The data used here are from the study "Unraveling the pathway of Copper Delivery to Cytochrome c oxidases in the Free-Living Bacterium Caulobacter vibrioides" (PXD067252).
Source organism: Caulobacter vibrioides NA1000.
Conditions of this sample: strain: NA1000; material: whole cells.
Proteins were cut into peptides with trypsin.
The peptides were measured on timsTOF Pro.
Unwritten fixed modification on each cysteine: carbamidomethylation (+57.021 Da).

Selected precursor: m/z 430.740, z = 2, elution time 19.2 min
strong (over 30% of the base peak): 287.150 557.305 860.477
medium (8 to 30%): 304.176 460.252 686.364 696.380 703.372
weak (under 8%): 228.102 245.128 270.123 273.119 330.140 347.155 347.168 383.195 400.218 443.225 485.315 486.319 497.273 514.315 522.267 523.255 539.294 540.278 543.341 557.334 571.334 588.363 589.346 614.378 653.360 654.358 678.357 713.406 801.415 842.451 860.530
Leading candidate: FRPLGDR
Reliability: almost certain, 99%
Monoisotopic mass: 859.4664 Da
Share of listed intensity explained: 86%
Cleavages seen: 6 of 6
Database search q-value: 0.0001
From protein: Co-chaperonin GroES (groES, B8H164)
Residues: 3-9
Observed mass: 859.465 Da
Order not fixed by the main ion series: none
Peak labels: y2-NH3 (273.119); b2-NH3 (287.150); b2 (304.176); y3-NH3 (330.140); y3 (347.168); internal-PLGD (383.195); y4-NH3 (443.225); y4 (460.252); a4 (486.319); b4 (514.315); y5-H2O (539.294); y5-NH3 (540.278); a5 (543.341); y5 (557.305); b5 (571.334); b6 (686.364); y6-NH3 (696.380); y6 (713.406); precursor (860.477)